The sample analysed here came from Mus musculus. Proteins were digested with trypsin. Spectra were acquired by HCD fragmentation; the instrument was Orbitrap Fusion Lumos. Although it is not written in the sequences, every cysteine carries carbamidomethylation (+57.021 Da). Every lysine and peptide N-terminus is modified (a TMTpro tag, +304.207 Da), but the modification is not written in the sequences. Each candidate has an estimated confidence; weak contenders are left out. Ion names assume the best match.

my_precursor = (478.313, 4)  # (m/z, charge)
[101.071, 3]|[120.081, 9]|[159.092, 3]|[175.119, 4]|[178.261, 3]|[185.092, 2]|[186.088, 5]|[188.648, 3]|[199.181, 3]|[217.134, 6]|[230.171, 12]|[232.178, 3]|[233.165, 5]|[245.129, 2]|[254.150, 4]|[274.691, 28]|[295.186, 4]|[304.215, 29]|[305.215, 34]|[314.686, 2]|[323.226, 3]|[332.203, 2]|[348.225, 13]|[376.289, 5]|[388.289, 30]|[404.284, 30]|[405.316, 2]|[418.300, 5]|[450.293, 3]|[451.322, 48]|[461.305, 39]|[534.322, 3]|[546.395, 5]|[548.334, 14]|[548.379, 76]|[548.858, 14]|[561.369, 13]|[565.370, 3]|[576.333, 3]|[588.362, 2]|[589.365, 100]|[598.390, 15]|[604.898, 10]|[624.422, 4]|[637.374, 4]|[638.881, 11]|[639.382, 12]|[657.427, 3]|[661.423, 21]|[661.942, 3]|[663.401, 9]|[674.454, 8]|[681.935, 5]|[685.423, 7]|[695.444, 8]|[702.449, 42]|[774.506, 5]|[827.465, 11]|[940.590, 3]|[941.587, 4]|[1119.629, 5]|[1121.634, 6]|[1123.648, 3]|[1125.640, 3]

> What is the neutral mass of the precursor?
1909.223 Da, obtained as 4 × (m/z − 1.00728).

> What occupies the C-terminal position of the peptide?
K (lysine).

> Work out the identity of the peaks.
101.071 → imm Q
186.088 → int GQ
274.691 → y2 2+
305.215 → whole tag
332.203 → y3 2+
376.289 → a1
404.284 → b1
451.322 → y1
461.305 → b2
546.395 → int LK
548.334 → int KD
548.379 → y2
561.369 → a3
589.365 → b3
604.898 → y5 2+
624.422 → b6 2+
661.423 → int LKD
663.401 → y3
674.454 → a4
681.935 → b7 2+
685.423 → b4-NH3
702.449 → b4
774.506 → int LLKD

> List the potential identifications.
VGQLLKDPK (prob. 0.99)

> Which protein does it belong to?
ATP synthase peripheral stalk subunit OSCP, mitochondrial (Atp5po, Q9DB20), residues 65 to 73.

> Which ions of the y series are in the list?
y1, y2, y3 and y5.

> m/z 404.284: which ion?
Peak at m/z 404.284, assigned b1: the first residue (V), charge 1+.

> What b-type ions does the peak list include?
b1, b2, b3, b4, b6 and b7.